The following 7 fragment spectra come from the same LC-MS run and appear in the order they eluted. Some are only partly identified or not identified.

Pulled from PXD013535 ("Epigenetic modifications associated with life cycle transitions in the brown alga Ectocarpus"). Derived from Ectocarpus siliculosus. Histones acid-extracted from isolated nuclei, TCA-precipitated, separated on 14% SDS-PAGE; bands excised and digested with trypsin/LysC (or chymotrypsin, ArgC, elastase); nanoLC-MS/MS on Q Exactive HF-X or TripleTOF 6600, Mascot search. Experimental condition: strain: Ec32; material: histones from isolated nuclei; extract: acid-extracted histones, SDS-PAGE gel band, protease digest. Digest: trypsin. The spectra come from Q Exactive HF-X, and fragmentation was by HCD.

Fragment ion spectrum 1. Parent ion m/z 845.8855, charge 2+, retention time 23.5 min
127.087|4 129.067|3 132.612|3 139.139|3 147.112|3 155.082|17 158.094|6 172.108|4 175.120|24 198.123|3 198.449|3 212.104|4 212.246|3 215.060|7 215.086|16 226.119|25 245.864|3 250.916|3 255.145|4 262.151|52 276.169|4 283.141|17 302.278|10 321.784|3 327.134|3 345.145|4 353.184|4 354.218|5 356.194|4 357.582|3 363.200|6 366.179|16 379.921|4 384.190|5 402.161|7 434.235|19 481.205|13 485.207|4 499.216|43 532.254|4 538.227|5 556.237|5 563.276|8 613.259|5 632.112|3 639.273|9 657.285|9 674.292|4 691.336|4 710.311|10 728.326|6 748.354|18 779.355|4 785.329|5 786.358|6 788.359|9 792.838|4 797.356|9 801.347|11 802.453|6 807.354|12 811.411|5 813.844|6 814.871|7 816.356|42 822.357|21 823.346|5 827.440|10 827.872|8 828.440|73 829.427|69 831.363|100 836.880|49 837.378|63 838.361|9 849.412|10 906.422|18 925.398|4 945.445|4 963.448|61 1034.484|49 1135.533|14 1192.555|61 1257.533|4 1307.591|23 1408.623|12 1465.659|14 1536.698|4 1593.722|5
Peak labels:
- 175.12: y1 +R
- 276.17: y2 +T
- 363.20: y3 +S
- 434.24: y4 +A
- 563.28: y5 +E
- 691.34: y7 +GA
- 748.35: y8 +G
- 849.41: y9 +T
- 906.42: y10 +G
- 963.45: y11 +G
- 1034.48: y12 +A
- 1135.53: y13 +T
- 1192.56: y14 +G
- 1307.59: y15 +D
- 1408.62: y16 +T
- 1465.66: y17 +G
- 1536.70: y18 +A
- 1593.72: y19 +G
- 797.36: y19(2+)
- 155.08: b2 +PG
- 226.12: b3 +A
- 283.14: b4 +G
- 384.19: b5 +T
- 499.22: b6 +D
- 556.24: b7 +G
- 657.29: b8 +T
- 728.33: b9 +A
- 785.33: b10 +G
- 1257.53: b16
- 158.09: y1-NH3
- 945.45: y11-H2O
- 788.36: y19-H2O(2+)
- 366.18: b5-H2O
- 481.21: b6-H2O
- 538.23: b7-H2O
- 639.27: b8-H2O
- 710.31: b9-H2O
- 925.40: b12-H2O
- 127.09: a2
- 198.12: a3
- 255.15: a4
- 356.19: a5
- 836.88: prec-H2O(2+)
- 837.38: prec-NH3(2+)
- 129.07: int GA
Proposed sequence: PGAGTDGTAGGTGGAEASTR
Est. probability: 99%
Also possible: none
Modified residues: none; Chemical formula: C65H107N23O30; Calculated mass: 1689.7554 Da; Intensity explained: 56%

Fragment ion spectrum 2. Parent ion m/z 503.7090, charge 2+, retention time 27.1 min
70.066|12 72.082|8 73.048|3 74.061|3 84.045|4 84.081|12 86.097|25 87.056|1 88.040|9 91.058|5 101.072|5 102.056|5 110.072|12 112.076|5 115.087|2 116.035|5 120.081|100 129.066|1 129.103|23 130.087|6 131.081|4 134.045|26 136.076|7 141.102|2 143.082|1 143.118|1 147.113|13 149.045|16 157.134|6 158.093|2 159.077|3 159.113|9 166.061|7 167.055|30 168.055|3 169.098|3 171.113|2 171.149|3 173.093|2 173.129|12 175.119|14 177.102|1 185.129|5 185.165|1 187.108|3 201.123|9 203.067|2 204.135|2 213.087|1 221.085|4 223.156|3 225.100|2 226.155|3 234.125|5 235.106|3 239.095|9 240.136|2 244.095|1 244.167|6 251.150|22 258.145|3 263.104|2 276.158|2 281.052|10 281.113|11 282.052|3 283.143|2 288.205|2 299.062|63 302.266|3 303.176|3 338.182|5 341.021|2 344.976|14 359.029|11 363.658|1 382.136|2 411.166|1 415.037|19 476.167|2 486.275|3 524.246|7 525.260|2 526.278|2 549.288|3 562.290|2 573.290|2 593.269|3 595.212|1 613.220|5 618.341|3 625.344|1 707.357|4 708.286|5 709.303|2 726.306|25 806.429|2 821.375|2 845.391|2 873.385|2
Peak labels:
- 134.05: y1 +D
- 281.11: y2 +F
- 251.15: b2 +IH
- 338.18: b3 +S
- 524.25: b5 +GE
- 726.31: b7 +SD
- 363.66: b7(2+)
- 116.04: y1-H2O
- 263.10: y2-H2O
- 593.27: b6-H2O
- 223.16: a2
- 411.17: int HSGE
- 84.05: E-H2O immonium
- 86.10: L/I immonium
- 88.04: D immonium
- 102.06: E immonium
- 110.07: H immonium
- 120.08: F immonium
Proposed sequence: IHSGESDFD
Est. probability: 98%
Also possible: none
Modified residues: none; Chemical formula: C42H59N11O18; Calculated mass: 1005.4040 Da; Intensity explained: 36%

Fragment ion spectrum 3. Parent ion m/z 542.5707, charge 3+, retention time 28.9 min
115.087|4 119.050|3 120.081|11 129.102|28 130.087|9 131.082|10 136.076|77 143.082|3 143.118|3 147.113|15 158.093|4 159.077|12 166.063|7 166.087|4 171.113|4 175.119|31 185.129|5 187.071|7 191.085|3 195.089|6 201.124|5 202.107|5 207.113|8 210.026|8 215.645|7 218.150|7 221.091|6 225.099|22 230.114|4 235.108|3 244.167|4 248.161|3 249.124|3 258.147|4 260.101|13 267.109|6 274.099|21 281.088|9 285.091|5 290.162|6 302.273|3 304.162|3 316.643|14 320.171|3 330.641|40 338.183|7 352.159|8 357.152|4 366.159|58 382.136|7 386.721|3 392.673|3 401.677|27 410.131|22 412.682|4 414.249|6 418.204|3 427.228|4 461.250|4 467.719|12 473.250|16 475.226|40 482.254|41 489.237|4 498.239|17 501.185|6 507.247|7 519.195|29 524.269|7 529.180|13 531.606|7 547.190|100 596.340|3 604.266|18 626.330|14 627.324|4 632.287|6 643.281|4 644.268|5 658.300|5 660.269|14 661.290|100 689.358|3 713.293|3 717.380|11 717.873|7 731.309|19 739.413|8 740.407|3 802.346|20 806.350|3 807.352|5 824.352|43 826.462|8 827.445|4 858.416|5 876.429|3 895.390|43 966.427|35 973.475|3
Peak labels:
- 175.12: y1 +R
- 304.16: y2 +E
- 418.20: y3 +N
- 475.23: y4 +G
- 604.27: y5 +E
- 661.29: y6 +G
- 824.35: y7 +Y
- 412.68: y7(2+)
- 895.39: y8 +A
- 966.43: y9 +A
- 166.06: b1 +[Formyl]-H
- 281.09: b2 +D
- 410.13: b3 +E
- 547.19: b4 +H
- 274.10: b4(2+)
- 660.27: b5 +I
- 330.64: b5(2+)
- 731.31: b6 +A
- 366.16: b6(2+)
- 802.35: b7 +A
- 401.68: b7(2+)
- 158.09: y1-NH3
- 643.28: y6-H2O
- 644.27: y6-NH3
- 806.35: y7-H2O
- 529.18: b4-H2O
- 713.29: b6-H2O
- 357.15: b6-H2O(2+)
- 392.67: b7-H2O(2+)
- 382.14: a3
- 519.20: a4
- 115.09: int AA-CO
- 143.08: int AA
- 159.08: int GE-CO
- 185.13: int IA
- 187.07: int GE
- 207.11: int AY-CO
- 221.09: int YG
- 235.11: int AY
- 267.11: int EH
- 136.08: Y immonium
Proposed sequence: [Formyl]-HDEHIAAYGEGNER
Est. probability: 85%
Also possible: none
Modified residues: formylation on the N-terminus; Chemical formula: C67H96N22O26; Calculated mass: 1624.6866 Da; Intensity explained: 65%

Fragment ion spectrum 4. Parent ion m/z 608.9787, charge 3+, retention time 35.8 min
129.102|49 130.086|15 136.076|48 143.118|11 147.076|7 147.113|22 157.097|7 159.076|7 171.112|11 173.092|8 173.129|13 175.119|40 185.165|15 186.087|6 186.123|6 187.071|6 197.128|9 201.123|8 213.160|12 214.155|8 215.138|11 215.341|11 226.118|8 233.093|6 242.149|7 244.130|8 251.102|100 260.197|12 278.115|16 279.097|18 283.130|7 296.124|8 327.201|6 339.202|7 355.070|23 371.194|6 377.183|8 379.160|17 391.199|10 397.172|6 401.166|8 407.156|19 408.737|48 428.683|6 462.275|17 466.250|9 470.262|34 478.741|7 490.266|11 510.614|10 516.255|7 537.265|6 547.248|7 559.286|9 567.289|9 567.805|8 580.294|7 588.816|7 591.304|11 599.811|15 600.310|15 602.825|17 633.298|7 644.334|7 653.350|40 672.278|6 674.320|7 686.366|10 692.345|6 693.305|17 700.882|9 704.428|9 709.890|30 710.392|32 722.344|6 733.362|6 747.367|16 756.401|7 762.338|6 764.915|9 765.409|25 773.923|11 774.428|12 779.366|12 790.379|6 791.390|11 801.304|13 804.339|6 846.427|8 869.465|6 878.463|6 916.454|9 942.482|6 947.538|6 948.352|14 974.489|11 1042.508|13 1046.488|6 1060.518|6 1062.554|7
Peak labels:
- 147.11: y1 +K
- 260.20: y2 +L
- 947.54: y8
- 602.83: y11(2+) +AAD
- 653.35: y12(2+) +T
- 709.89: y13(2+) +L
- 773.92: y14(2+) +Q
- 279.10: b2 +DY
- 407.16: b3 +Q
- 129.10: y1-H2O
- 130.09: y1-NH3
- 700.88: y13-H2O(2+)
- 764.92: y14-H2O(2+)
- 765.41: y14-NH3(2+)
- 674.32: b6-H2O
- 251.10: a2
- 379.16: a3
- 226.12: int TAA-H2O
- 244.13: int TAA
- 136.08: Y immonium
- 710.39: y13(2+) isotope
- 774.43: y14(2+) isotope
Proposed sequence: DYQLTAADKDHGHLLK
Est. probability: 99%
Also possible: none
Modified residues: none; Chemical formula: C80H125N23O26; Calculated mass: 1823.9166 Da; Intensity explained: 39%

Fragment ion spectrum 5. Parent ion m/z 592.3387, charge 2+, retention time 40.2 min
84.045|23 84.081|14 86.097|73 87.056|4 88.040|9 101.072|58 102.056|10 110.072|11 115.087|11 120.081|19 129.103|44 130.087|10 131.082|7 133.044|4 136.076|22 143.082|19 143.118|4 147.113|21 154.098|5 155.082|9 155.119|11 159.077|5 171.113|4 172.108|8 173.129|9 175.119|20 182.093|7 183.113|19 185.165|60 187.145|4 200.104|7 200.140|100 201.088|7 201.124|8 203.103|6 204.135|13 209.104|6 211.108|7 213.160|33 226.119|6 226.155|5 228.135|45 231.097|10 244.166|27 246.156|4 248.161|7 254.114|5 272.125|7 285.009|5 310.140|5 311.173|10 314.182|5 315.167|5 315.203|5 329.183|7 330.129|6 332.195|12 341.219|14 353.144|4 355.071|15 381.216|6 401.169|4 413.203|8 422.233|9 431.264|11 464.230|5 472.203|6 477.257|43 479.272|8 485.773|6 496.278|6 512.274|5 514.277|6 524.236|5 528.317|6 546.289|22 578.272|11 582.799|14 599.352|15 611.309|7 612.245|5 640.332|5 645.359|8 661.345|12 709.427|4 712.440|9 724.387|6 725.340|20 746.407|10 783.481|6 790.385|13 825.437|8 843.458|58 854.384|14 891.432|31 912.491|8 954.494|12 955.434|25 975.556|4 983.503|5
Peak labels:
- 147.11: y1 +K
- 204.14: y2 +G
- 332.20: y3 +Q
- 431.26: y4 +V
- 546.29: y5 +D
- 645.36: y6 +V
- 746.41: y7 +T
- 843.46: y8 +P
- 422.23: y8(2+)
- 213.16: b2 +IV
- 341.22: b3 +Q
- 129.10: y1-H2O
- 130.09: y1-NH3
- 314.18: y3-H2O
- 315.17: y3-NH3
- 954.49: y9-NH3
- 477.26: y9-H2O(2+)
- 185.17: a2
- 413.20: int PTVD
- 512.27: int PTVDV
- 640.33: int PTVDVQ
- 84.05: Q-NH3 immonium
- 84.08: K-NH3 immonium
- 86.10: L/I immonium
- 88.04: D immonium
- 101.07: Q immonium
Proposed sequence: IVQPTVDVQGK
Est. probability: 99%
Also possible: none
Modified residues: none; Chemical formula: C52H90N14O17; Calculated mass: 1182.6608 Da; Intensity explained: 42%

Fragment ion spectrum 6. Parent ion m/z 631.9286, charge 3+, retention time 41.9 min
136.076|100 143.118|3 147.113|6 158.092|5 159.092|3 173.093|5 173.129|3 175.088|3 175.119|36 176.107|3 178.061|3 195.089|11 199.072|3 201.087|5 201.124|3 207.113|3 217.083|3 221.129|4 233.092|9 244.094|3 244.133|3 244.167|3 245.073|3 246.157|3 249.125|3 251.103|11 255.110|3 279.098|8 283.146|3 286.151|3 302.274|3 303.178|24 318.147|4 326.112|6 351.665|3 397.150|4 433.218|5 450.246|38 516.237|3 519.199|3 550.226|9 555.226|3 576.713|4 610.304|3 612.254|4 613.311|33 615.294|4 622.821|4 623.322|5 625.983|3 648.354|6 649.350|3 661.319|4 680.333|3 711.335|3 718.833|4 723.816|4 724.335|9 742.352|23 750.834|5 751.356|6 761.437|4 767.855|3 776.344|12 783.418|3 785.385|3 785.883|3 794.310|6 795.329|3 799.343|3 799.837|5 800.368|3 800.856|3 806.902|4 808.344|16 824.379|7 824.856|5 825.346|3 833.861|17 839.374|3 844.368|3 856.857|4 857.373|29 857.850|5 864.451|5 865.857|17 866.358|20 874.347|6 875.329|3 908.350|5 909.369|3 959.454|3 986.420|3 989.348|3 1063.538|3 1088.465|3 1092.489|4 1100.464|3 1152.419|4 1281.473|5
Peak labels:
- 175.12: y1 +R
- 246.16: y2 +A
- 303.18: y3 +G
- 450.25: y4 +F
- 613.31: y5 +Y
- 742.35: y6 +E
- 857.37: y7 +D
- 986.42: y8 +E
- 1100.46: y9 +N
- 750.83: y12(2+) +RPM[Oxidation]
- 808.34: y13(2+) +D
- 865.86: y14(2+) +D
- 279.10: b2 +YD
- 550.23: b4 +DR
- 794.31: b6 +PM[Oxidation]
- 908.35: b7 +N
- 519.20: b8(2+) +E
- 1152.42: b9 +D
- 576.71: b9(2+)
- 1281.47: b10 +E
- 158.09: y1-NH3
- 286.15: y3-NH3
- 433.22: y4-NH3
- 724.34: y6-H2O
- 839.37: y7-H2O
- 718.83: y12-CH4SO(2+)
- 776.34: y13-CH4SO(2+)
- 799.34: y13-H2O(2+)
- 799.84: y13-NH3(2+)
- 833.86: y14-CH4SO(2+)
- 856.86: y14-H2O(2+)
- 251.10: a2
- 244.09: int NE
- 136.08: Y immonium
- 866.36: y14(2+) isotope
Proposed sequence: YDDRPM[Oxidation]NEDEYFGAR
Est. probability: 95%
Also possible: none
Modified residues: oxidation on M6; Chemical formula: C80H112N22O30S; Calculated mass: 1892.7635 Da; Intensity explained: 66%

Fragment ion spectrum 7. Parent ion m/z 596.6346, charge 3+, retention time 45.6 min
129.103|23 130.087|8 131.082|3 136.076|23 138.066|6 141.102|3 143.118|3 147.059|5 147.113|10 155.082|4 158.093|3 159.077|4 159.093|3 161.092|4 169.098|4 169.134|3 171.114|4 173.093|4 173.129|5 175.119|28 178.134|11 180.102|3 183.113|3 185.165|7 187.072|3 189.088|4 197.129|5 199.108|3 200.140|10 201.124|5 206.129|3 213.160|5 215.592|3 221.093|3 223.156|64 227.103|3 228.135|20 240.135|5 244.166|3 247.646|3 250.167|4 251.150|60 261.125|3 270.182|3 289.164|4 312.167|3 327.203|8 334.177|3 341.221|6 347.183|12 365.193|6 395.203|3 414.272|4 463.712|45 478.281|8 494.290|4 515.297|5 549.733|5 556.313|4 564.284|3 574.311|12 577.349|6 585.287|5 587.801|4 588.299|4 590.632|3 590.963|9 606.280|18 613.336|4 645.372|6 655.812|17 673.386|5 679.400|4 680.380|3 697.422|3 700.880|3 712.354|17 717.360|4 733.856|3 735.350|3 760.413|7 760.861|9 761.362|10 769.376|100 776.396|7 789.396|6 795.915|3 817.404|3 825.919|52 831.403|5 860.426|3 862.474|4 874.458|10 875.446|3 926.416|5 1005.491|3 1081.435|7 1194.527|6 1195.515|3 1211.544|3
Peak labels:
- 175.12: y1 +R
- 494.29: y3 +YR
- 247.65: y3(2+)
- 312.17: y4(2+) +E
- 926.42: y6 +C[Carbamidomethyl]E[Methyl]
- 463.71: y6(2+)
- 549.73: y8(2+) +GD
- 1211.54: y9 +L
- 606.28: y9(2+)
- 655.81: y10(2+) +V
- 712.35: y11(2+) +L
- 769.38: y12(2+) +N
- 825.92: y13(2+) +L
- 251.15: b2 +HL
- 365.19: b3 +N
- 478.28: b4 +L
- 577.35: b5 +V
- 862.47: b8 +LGD
- 158.09: y1-NH3
- 1081.44: y8-NH3
- 1194.53: y9-NH3
- 760.86: y12-NH3(2+)
- 817.40: y13-NH3(2+)
- 347.18: b3-H2O
- 1005.49: b9-NH3
- 223.16: a2
- 590.63: prec-H2O(3+)
- 590.96: prec-NH3(3+)
- 143.12: int LG-CO
- 171.11: int LG
- 185.17: int LV-CO
- 200.14: int LN-CO
- 213.16: int LV
- 228.14: int LN
- 270.18: int VLG
- 327.20: int NLV
- 341.22: int LNL
- 136.08: Y immonium
- 761.36: y12-NH3(2+) isotope
Proposed sequence: HLNLVLGDC[Carbamidomethyl]E[Methyl]EYRR
Est. probability: 70%
Also possible: HLNLVLGDC[Carbamidomethyl]EE[Methyl]YRR (confidence 15%)
The fragments leave the site open.